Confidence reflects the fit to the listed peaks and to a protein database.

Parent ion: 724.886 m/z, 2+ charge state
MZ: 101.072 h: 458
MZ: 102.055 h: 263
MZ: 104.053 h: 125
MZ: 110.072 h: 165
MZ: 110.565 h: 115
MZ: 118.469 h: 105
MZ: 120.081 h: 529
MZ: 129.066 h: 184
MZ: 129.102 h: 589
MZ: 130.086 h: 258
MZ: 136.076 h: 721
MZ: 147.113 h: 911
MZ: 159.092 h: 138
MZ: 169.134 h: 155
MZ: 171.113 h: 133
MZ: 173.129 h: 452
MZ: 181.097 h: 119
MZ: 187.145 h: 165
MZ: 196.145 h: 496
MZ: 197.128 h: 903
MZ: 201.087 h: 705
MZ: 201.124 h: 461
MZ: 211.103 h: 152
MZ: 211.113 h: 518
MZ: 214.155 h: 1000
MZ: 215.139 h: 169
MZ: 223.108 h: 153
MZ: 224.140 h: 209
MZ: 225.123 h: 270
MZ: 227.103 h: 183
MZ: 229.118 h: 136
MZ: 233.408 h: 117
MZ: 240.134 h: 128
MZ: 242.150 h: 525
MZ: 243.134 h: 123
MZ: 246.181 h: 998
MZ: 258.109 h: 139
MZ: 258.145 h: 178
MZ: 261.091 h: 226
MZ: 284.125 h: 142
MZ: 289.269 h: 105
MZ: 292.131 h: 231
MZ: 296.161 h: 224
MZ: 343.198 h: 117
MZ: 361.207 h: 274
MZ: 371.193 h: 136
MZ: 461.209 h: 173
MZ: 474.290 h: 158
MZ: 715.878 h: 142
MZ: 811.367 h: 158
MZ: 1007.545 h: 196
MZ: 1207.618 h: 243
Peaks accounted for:
147.11 y1+ +K
246.18 y2+ +V
361.21 y3+ +D
474.29 y4+ +L
1007.55 y8+
1207.62 y10+ +AE
242.15 b2+ +QL
129.10 y1-H2O+
130.09 y1-NH3+
343.20 y3-H2O+
224.14 b2-H2O+
225.12 b2-NH3+
296.16 b3-NH3+
101.07 a1+
214.16 a2+
715.88 precursor-H2O++
201.09 internal AE
201.12 internal LD-CO
215.14 internal EL-CO
229.12 internal LD
243.13 internal EL
258.11 internal QE
292.13 internal YQ
371.19 internal QEL
102.06 immonium E
136.08 immonium Y
Peptide call: QLAEYQELLDVK
Confidence: 0.99
Also possible: none
Formula: C65H105N15O22; Theoretical neutral mass: 1447.7559 Da; Bond coverage: 6 of 11; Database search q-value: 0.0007; Protein: Lamin-B2 (LMNB2, Q03252); Location: 370-381; Organism: Homo sapiens; Order not fixed by the main ion series: Q1-L2, A3-E4, Y5-L8

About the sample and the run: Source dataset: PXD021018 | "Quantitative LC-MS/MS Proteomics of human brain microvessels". Sample source (organism): Homo sapiens. Recorded for this sample: material: brain microvessels; extract: tryptic peptides (FASP). Digest: trypsin. Fragmentation: HCD; instrument: Q Exactive HF.